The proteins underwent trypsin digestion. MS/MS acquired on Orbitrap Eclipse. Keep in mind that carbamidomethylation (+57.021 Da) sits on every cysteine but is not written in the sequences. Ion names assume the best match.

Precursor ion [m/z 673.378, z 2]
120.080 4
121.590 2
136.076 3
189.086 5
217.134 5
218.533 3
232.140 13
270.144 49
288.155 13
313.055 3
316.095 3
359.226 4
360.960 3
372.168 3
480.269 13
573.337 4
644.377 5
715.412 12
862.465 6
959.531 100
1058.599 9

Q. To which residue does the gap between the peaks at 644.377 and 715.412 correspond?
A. The gap equals 71.035 and corresponds to alanine (A), which has a residue mass of 71.037.

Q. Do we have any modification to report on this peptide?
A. None to report.

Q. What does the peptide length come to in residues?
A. Peptide length = 13 residues.

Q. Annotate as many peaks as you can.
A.
232.140  y(2) +GR
573.337  y(5) +ILD
644.377  y(6) +A
715.412  y(7) +A
959.531  y(9) +PF
480.269  y(9)++
1058.599  y(10) +V
189.086  b(2) +TS
288.155  b(3) +V
270.144  b(3)-H2O
120.080  imm(F)

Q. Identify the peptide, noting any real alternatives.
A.
1. TSVVPFAAILDGR	secure

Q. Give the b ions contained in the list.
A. b2 and b3.